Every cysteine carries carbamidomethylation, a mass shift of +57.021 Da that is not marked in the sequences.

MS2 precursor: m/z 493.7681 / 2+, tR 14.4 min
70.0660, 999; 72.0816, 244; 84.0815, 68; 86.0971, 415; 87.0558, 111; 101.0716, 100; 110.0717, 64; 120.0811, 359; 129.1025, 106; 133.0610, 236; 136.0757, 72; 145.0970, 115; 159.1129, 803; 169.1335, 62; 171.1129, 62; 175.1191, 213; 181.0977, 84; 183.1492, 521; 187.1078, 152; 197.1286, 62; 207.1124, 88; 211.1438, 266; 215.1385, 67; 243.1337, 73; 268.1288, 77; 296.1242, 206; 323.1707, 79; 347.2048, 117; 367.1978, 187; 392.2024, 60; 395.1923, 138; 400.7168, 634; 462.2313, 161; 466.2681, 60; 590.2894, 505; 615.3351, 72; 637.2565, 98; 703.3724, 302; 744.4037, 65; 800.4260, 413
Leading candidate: SVPLQDATR, probability 99%
Mods: none; Chemical formula: C41H71N13O15; Monoisotopic mass: 985.5193 Da; Mass error: +2.4 ppm; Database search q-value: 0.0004; Protein match: 6-phosphofructokinase (pfkB, Q1D9T1); Residues: 82-90; Species: Myxococcus xanthus; Neutral mass: 985.522 Da
Identified fragments:
70.0660 → Imm-P
159.1129 → a2
400.7168 → y7++
183.1492 → internal PL-CO
590.2894 → y5
86.0971 → Imm-L/I
800.4260 → y7
703.3724 → y6
211.1438 → internal PL
72.0816 → Imm-V
175.1191 → y1
462.2313 → y4
187.1078 → b2
347.2048 → y3
101.0716 → Imm-Q
197.1286 → internal VP
169.1335 → internal VP-CO
392.2024 → y7-NH3++

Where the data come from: Species of origin: Myxococcus xanthus DK 1622. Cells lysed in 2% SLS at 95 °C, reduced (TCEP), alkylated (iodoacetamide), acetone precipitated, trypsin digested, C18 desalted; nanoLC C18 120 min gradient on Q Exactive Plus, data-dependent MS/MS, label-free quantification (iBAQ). Protein digestion was performed with trypsin.